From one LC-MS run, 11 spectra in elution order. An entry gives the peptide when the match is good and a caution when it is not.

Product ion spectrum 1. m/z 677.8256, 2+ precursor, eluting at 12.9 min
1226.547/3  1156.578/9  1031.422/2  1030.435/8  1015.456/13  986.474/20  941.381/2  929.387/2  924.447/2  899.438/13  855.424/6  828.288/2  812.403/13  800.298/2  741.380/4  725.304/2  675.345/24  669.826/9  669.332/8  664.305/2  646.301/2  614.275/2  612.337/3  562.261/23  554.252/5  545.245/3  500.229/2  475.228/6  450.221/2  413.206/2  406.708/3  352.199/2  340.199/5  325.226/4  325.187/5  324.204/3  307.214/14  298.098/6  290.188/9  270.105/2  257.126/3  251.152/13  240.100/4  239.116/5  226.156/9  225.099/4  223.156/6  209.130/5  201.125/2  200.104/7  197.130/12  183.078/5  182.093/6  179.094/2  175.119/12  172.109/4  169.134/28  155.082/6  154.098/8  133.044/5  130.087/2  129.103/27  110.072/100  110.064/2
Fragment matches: 340.199 y3+, 500.229 y4+, 614.275 y5+, 929.387 y8+, 1030.435 y9+, 1226.547 y11+, 226.156 b2+, 325.226 b3+, 612.337 b6+, 741.380 b7+, 855.424 b8+, 1015.456 b9+, 725.304 y6-H2O+, 209.130 b2-NH3+, 307.214 b3-H2O+, 413.206 int(PVTD), 110.072 imm H, 133.044 imm C(cam)
Leading candidate: KPVTDAENC[Carbamidomethyl]HLA
Confidence in the match: confident
Molecular formula: C56H91N17O20S | Precursor error: +1.4 ppm | Bond coverage: 8 of 11 | From protein: Serotransferrin (TF, Q29443) | Location: 595-606 | Organism: Bos taurus | Residues the ladder does not order: D5-A6, H10-A12

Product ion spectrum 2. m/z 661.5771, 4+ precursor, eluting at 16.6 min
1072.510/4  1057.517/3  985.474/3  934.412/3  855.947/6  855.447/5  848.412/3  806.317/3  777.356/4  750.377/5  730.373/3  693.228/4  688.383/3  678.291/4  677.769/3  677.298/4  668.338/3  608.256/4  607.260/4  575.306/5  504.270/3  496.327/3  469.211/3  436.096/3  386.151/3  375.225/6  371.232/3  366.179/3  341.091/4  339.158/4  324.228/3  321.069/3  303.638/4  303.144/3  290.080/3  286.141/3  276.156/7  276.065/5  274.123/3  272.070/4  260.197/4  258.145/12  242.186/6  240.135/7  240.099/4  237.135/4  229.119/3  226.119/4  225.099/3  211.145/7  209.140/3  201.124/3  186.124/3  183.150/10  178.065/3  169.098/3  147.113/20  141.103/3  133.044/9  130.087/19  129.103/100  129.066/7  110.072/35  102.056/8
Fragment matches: 147.113 y1+, 276.156 y2+, 375.225 y3+, 504.270 y4+, 575.306 y5+, 688.383 y6+, 848.412 y7+, 985.474 y8+, 1072.510 y9+, 750.377 y12++, 855.447 y14++, 242.186 b2+, 371.232 b3+, 806.317 b6+, 934.412 b7+, 129.103 y1-H2O+, 130.087 y1-NH3+, 258.145 y2-H2O+, 324.228 int(PLL), 436.096 int(C[Carbamidomethyl]C[Carbamidomethyl]D), 102.056 imm E, 110.072 imm H, 133.044 imm C(cam), 855.947 y14++ isotope
Leading candidate: LKEC[Carbamidomethyl]C[Carbamidomethyl]DKPLLEK[Carbamidomethyl]SHC[Carbamidomethyl]IAEVEK
Confidence in the match: leaning

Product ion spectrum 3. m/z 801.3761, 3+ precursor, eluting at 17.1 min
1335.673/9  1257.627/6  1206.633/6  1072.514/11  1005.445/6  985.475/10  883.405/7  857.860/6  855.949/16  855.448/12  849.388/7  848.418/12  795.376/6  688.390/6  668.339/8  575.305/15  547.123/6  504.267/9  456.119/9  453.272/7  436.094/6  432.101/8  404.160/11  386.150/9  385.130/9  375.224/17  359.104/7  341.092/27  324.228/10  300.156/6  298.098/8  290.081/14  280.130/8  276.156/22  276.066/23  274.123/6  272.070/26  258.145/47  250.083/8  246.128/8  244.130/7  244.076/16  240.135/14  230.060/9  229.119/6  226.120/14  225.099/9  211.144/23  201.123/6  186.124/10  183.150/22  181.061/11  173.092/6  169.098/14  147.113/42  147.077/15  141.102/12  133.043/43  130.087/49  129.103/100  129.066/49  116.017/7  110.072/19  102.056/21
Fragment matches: 147.113 y1+, 276.156 y2+, 375.224 y3+, 504.267 y4+, 575.305 y5+, 688.390 y6+, 848.418 y7+, 985.475 y8+, 1072.514 y9+, 1257.627 y10+, 855.448 y14++, 290.081 b2+, 129.103 y1-H2O+, 130.087 y1-NH3+, 258.145 y2-H2O+, 272.070 b2-H2O+, 432.101 b3-H2O+, 547.123 b4-H2O+, 1005.445 b16-H2O++, 102.056 a1+, 795.376 p-H2O+++, 300.156 int(AEV), 324.228 int(PLL), 385.130 int(SHC[Carbamidomethyl]), 404.160 int(C[Carbamidomethyl]DK), 436.094 int(C[Carbamidomethyl]C[Carbamidomethyl]D), 453.272 int(PLLE), 110.072 imm H, 133.043 imm C(cam), 855.949 y14++ isotope
Leading candidate: EC[Carbamidomethyl]C[Carbamidomethyl]DKPLLEK[Carbamidomethyl]SHC[Carbamidomethyl]IAEVEK
Confidence in the match: fairly confident
Molecular formula: C99H164N28O35S3 | Precursor error: -0.5 ppm | Bond coverage: 12 of 18 | From protein: Albumin (ALB, P02769) | Location: 300-318 | Organism: Bos taurus | Residues the ladder does not order: E1-C2, C3-K5, P6-E9

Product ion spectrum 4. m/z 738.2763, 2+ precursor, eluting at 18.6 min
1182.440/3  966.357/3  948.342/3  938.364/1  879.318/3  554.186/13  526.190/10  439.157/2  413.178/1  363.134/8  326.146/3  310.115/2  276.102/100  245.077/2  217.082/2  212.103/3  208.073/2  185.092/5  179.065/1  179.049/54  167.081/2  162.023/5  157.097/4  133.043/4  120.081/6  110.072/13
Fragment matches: 179.049 y1+, 276.102 y2+, 363.134 y3+, 245.077 b2+, 554.186 b5+, 879.318 b8+, 966.357 b9+, 948.342 b9-H2O+, 1182.440 b11-H2O+, 217.082 a2+, 526.190 a5+, 938.364 a9+, 157.097 int(SP-CO), 167.081 int(SP-H2O), 185.092 int(SP), 212.103 int(PN), 310.115 int(GDH), 326.146 int(PNN), 413.178 int(PNNS), 439.157 int(EGDH), 110.072 imm H, 120.081 imm F, 133.043 imm C(cam)
Leading candidate: DEGDHPNNSFSPC[Carbamidomethyl]
Confidence in the match: confident
Molecular formula: C59H82N18O25S | Precursor error: -2.6 ppm | Bond coverage: 7 of 12 | From protein: Insulin-like growth factor-binding protein 4 (IGFBP4, P22692) | Location: 119-131 | Organism: Homo sapiens | Residues the ladder does not order: D1-E2, G3-H5, P6-N8

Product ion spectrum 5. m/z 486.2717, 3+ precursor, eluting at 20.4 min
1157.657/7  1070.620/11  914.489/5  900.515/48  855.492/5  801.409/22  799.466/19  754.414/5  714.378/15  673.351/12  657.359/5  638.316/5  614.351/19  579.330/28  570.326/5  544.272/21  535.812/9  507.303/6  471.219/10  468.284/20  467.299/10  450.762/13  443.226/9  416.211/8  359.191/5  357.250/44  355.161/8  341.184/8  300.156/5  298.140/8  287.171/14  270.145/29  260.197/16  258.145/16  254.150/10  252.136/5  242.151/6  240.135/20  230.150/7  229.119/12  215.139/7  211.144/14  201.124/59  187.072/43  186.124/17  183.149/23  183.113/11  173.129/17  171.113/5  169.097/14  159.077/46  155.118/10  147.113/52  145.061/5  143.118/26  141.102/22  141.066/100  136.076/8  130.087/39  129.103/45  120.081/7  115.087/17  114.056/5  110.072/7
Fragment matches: 147.113 y1+, 260.197 y2+, 357.250 y3+, 614.351 y5+, 799.466 y6+, 900.515 y7+, 450.762 y7++, 507.303 y8++, 1070.620 y9+, 535.812 y9++, 1157.657 y10+, 579.330 y10++, 187.072 b2+, 300.156 b3+, 129.103 y1-H2O+, 130.087 y1-NH3+, 467.299 y4-H2O+, 468.284 y4-NH3+, 570.326 y10-H2O++, 159.077 a2+, 240.135 int(LSG-H2O), 258.145 int(LSG), 355.161 int(EQP), 359.191 int(SGIT), 416.211 int(TK[Carbamidomethyl]E), 443.226 int(K[Carbamidomethyl]EQ), 544.272 int(TK[Carbamidomethyl]EQ)
Leading candidate: ADLSGITK[Carbamidomethyl]EQPLK
Confidence in the match: leaning

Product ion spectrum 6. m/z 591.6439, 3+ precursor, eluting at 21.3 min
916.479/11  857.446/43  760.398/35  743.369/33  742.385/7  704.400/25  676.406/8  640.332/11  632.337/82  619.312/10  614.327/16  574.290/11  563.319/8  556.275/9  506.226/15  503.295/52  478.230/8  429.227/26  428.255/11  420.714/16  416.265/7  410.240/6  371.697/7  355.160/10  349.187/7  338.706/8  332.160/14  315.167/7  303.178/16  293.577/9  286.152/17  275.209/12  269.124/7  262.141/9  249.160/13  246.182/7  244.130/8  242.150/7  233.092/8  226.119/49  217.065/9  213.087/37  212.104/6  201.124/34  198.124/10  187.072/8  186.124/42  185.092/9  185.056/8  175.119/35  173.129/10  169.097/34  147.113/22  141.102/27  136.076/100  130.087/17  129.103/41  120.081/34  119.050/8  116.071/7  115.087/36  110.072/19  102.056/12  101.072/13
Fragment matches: 175.119 y1+, 303.178 y2+, 416.265 y3+, 503.295 y4+, 632.337 y5+, 760.398 y6+, 857.446 y7+, 429.227 y7++, 704.400 b5+, 916.479 b7+, 286.152 y2-NH3+, 614.327 y5-H2O+, 742.385 y6-H2O+, 743.369 y6-NH3+, 371.697 y6-H2O++, 420.714 y7-NH3++, 478.230 y8-NH3++, 574.290 b4-NH3+, 249.160 a2+, 676.406 a5+, 173.129 int(SI-CO), 185.092 int(PD-CO), 198.124 int(PQ-CO), 201.124 int(SI), 213.087 int(PD), 226.119 int(PQ), 242.150 int(IQ), 315.167 int(K[Carbamidomethyl]E), 349.187 int(YK[Carbamidomethyl]), 355.160 int(PQE), 410.240 int(K[Carbamidomethyl]EL-H2O), 428.255 int(K[Carbamidomethyl]EL), 101.072 imm Q, 102.056 imm E, 136.076 imm Y
Leading candidate: LYK[Carbamidomethyl]ELPDPQESIQR
Confidence in the match: leaning

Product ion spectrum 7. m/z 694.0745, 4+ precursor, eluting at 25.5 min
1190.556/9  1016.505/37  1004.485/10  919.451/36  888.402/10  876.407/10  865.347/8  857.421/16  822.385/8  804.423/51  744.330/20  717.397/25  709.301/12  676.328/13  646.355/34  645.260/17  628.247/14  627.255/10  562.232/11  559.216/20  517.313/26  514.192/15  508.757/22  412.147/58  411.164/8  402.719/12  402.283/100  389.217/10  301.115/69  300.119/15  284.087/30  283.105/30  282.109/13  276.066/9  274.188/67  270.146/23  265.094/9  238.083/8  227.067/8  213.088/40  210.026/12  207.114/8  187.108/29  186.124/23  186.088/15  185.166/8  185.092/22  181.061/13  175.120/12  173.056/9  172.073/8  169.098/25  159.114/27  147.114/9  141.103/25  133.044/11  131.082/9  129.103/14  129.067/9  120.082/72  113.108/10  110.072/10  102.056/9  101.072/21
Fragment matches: 147.114 y1+, 402.283 y3+, 517.313 y4+, 646.355 y5+, 717.397 y6+, 804.423 y7+, 402.719 y7++, 919.451 y8+, 1016.505 y9+, 508.757 y9++, 1190.556 y11+, 876.407 y15++, 301.115 b3+, 129.103 y1-H2O+, 227.067 b2-NH3+, 283.105 b3-H2O+, 284.087 b3-NH3+, 411.164 b4-H2O+, 412.147 b4-NH3+, 559.216 b5-NH3+, 645.260 b6-H2O+, 744.330 b7-H2O+, 857.421 b8-H2O+, 1004.485 b9-H2O+, 101.072 a1+, 159.114 int(SV-CO), 169.098 int(SV-H2O), 173.056 int(DG), 185.092 int(SP), 186.088 int(GQ), 187.108 int(SV), 213.088 int(PD), 276.066 int(C[Carbamidomethyl]D), 282.109 int(SPD-H2O), 300.119 int(SPD), 562.232 int(TK[Carbamidomethyl]C[Carbamidomethyl]D), 102.056 imm E, 120.082 imm F, 133.044 imm C(cam)
Leading candidate: QDGQFSVLFTK[Carbamidomethyl]C[Carbamidomethyl]DSSPDSAEDVRK
Confidence in the match: doubtful

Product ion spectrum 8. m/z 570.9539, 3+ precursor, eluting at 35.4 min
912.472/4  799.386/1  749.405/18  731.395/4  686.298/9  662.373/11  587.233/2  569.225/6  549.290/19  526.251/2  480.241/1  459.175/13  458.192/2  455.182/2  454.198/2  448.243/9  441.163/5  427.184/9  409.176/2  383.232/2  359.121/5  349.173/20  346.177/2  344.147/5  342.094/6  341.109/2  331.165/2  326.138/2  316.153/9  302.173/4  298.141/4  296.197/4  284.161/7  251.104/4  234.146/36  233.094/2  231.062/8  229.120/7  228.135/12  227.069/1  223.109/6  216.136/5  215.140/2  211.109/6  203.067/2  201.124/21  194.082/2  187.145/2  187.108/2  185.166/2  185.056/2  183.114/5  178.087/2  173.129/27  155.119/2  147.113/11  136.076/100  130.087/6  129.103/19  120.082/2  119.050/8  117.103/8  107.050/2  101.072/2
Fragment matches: 147.113 y1+, 234.146 y2+, 349.173 y3+, 448.243 y4+, 549.290 y5+, 662.373 y6+, 749.405 y7+, 912.472 y8+, 228.135 b2+, 458.192 b4+, 686.298 b6+, 799.386 b7+, 129.103 y1-H2O+, 130.087 y1-NH3+, 216.136 y2-H2O+, 331.165 y3-H2O+, 731.395 y7-H2O+, 211.109 b2-NH3+, 326.138 b3-NH3+, 441.163 b4-NH3+, 173.129 int(SL-CO), 183.114 int(SL-H2O), 185.056 int(DS-H2O), 187.145 int(LT-CO), 201.124 int(SL), 203.067 int(DS), 215.140 int(LT), 223.109 int(YS-CO), 229.120 int(DI), 231.062 int(N[Deamidated]D), 233.094 int(YS-H2O), 251.104 int(YS), 284.161 int(SLT-H2O), 298.141 int(TVD-H2O), 302.173 int(SLT), 316.153 int(TVD), 344.147 int(N[Deamidated]DI), 359.121 int(QN[Deamidated]D), 459.175 int(N[Deamidated]DID), 101.072 imm Q, 136.076 imm Y
Leading candidate: VQN[Deamidated]DIDIYSLTVDSK
Confidence in the match: fairly confident
Molecular formula: C74H119N17O29 | Precursor error: +2.3 ppm | Bond coverage: 11 of 14 | From protein: Inter-alpha-trypsin inhibitor heavy chain H4 (ITIH4, Q3T052) | Location: 30-44 | Organism: Bos taurus | Residues the ladder does not order: V1-Q2, N3-D4, I5-D6

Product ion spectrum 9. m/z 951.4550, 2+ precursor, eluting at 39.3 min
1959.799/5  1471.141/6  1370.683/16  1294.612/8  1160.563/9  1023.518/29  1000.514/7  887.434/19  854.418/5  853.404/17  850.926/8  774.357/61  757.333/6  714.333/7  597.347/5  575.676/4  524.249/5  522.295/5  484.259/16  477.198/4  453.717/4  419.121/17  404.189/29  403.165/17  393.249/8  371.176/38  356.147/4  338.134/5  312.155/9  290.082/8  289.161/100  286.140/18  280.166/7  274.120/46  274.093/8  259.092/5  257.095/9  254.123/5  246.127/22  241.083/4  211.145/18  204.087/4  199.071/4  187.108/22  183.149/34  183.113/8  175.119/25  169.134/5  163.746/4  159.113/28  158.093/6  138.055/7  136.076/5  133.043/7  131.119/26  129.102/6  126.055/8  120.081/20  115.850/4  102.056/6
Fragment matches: 175.119 y1+, 289.161 y3+, 404.189 y4+, 774.357 y7+, 887.434 y8+, 1000.514 y9+, 1160.563 y10+, 1370.683 y12+, 274.120 b2+, 403.165 b3+, 158.093 y1-NH3+, 757.333 y7-NH3+, 246.127 a2+, 183.149 int(PI-CO), 211.145 int(PI), 241.083 int(EE-H2O), 259.092 int(EE), 286.140 int(LN[Deamidated]G), 290.082 int(C[Carbamidomethyl]E), 338.134 int(EEP-H2O), 356.147 int(EEP), 371.176 int(PIC[Carbamidomethyl]), 419.121 int(C[Carbamidomethyl]EE), 484.259 int(PIC[Carbamidomethyl]I), 102.056 imm E, 133.043 imm C(cam)
Leading candidate: LC[Carbamidomethyl]EEPIC[Carbamidomethyl]ILPC[Carbamidomethyl]LN[Deamidated]GGR
Confidence in the match: fairly confident
Molecular formula: C79H132N22O26S3 | Precursor error: +5.7 ppm | Bond coverage: 10 of 15 | From protein: Sushi, von Willebrand factor type A, EGF and pentraxin domain-containing protein 1 (SVEP1, Q4LDE5) | Location: 3498-3513 | Organism: Homo sapiens | Residues the ladder does not order: L1-C2, P5-I6, P10-L12

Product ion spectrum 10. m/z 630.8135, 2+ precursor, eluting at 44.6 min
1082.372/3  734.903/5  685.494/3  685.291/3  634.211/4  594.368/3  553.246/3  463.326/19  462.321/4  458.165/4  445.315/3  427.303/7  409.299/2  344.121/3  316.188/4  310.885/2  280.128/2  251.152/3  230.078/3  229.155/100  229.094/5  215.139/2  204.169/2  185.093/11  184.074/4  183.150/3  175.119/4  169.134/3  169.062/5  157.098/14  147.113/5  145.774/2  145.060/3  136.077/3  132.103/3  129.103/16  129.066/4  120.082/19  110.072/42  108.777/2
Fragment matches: 132.103 y1+, 229.155 y2+, 316.188 y3+, 229.094 b2+, 458.165 b4+, 685.291 b6+, 157.098 int(SP-CO), 185.093 int(SP), 230.078 int(ND), 344.121 int(NND), 120.082 imm F
Leading candidate: NNNDNIFLSPL
Confidence in the match: confident
Molecular formula: C55H85N15O19 | Precursor error: -1.7 ppm | Bond coverage: 6 of 10 | From protein: Antithrombin-III (SERPINC1, P41361) | Location: 104-114 | Organism: Bos taurus | Residues the ladder does not order: N3-D4, N5-I6, F7-L8

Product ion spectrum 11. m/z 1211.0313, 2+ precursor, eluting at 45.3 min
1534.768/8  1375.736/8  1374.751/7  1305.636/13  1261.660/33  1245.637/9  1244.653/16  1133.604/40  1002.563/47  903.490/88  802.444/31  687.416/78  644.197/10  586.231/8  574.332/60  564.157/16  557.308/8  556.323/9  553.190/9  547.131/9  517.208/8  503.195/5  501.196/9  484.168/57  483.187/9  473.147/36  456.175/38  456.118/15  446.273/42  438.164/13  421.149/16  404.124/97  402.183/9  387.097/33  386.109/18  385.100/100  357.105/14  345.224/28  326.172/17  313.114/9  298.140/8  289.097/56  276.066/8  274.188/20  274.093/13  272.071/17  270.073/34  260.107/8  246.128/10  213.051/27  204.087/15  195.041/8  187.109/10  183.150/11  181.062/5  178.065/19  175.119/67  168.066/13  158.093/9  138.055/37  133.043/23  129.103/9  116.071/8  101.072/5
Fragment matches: 175.119 y1+, 274.188 y2+, 345.224 y3+, 446.273 y4+, 574.332 y5+, 687.416 y6+, 802.444 y7+, 903.490 y8+, 1002.563 y9+, 1133.604 y10+, 1261.660 y11+, 1374.751 y12+, 1534.768 y13+, 213.051 b2+, 270.073 b3+, 385.100 b4+, 484.168 b5+, 644.197 b6+, 158.093 y1-NH3+, 556.323 y5-H2O+, 557.308 y5-NH3+, 195.041 b2-H2O+, 357.105 a4+, 456.175 a5+, 260.107 int(VC[Carbamidomethyl]), 276.066 int(DC[Carbamidomethyl]), 289.097 int(C[Carbamidomethyl]Q), 402.183 int(C[Carbamidomethyl]IQ), 404.124 int(C[Carbamidomethyl]QD), 503.195 int(DVC[Carbamidomethyl]Q), 517.208 int(QDC[Carbamidomethyl]I), 564.157 int(C[Carbamidomethyl]QDC[Carbamidomethyl]), 101.072 imm Q, 133.043 imm C(cam)
Leading candidate: DN[Ammonia-loss]GDVC[Carbamidomethyl]QDC[Carbamidomethyl]IQMVTDIQTAVR
Confidence in the match: leaning

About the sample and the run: The biological source of the sample is Homo sapiens. The protease used was trypsin. MS instrument: Q Exactive | fragmentation: HCD.